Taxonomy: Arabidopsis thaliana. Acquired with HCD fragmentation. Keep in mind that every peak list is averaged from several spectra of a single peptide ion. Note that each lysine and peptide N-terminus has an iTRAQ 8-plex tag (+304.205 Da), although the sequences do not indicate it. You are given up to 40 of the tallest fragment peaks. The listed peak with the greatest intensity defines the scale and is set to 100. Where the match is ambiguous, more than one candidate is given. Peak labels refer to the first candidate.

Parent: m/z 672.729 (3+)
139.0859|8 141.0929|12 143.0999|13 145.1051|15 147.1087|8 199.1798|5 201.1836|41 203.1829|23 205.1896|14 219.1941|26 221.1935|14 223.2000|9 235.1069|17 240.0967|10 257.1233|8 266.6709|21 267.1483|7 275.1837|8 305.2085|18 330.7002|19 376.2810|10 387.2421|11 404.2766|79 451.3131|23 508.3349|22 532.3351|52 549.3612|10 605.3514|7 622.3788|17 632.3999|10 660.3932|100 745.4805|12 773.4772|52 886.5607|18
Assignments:
257.1233 QQ internal
305.2085 intact tag
376.2810 a1
404.2766 b1
451.3131 y1
508.3349 y2
532.3351 b2
605.3514 y3-NH3
622.3788 y3
632.3999 a3
660.3932 b3
745.4805 a4
773.4772 b4
886.5607 b5
Match: VQQLLVDFFNGK
Est. probability: 0.99
Modified residues: only the fixed ones | Explained intensity: 60% | Cleavages seen: 8 of 11